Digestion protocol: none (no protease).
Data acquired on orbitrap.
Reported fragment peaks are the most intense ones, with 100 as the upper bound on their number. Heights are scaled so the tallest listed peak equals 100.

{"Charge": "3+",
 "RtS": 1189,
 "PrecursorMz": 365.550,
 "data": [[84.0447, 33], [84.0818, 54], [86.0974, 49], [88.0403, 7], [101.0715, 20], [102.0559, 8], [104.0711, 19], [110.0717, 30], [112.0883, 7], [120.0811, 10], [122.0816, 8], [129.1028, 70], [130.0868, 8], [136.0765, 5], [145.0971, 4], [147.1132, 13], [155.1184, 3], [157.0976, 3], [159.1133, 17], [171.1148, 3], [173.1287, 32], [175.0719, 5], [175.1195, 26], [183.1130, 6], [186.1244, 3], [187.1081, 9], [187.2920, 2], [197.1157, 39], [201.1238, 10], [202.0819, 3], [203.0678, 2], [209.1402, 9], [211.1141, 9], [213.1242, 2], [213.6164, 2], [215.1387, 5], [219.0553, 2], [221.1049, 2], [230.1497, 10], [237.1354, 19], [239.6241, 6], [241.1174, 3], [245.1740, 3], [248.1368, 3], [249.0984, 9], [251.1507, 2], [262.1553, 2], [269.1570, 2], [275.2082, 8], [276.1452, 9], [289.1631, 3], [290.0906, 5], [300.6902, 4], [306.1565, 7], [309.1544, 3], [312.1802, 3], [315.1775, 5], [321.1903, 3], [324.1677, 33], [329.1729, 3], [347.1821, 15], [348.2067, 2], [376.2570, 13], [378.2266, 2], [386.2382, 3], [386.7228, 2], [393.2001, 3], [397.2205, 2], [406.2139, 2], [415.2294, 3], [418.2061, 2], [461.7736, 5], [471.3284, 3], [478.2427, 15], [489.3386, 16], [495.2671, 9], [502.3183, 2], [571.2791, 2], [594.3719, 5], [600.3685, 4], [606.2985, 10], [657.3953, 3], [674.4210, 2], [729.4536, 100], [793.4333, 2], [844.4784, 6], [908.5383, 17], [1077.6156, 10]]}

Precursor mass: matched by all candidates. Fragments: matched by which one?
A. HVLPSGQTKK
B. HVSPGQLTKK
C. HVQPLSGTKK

The peptide is HVSPGQLTKK (B).

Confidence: 99%
Assignments: y1 147.1132, y2 275.2082, y3 376.2570, y4 489.3386, y4^2 245.1740, y6 674.4210, y7^2 386.2382, b2 237.1354, b3 324.1677, b4^2 211.1141, b5 478.2427, b5^2 239.6241, b6 606.2985, y1-H2O 129.1028, y1-NH3 130.0868, y4-H2O 471.3284, y5-NH3 600.3685, y5-NH3^2 300.6902, y6-NH3 657.3953, b3-H2O 306.1565, a2 209.1402, immonium Q-NH3 84.0447, immonium K-NH3 84.0818, immonium L/I 86.0974, immonium Q 101.0715, immonium H 110.0717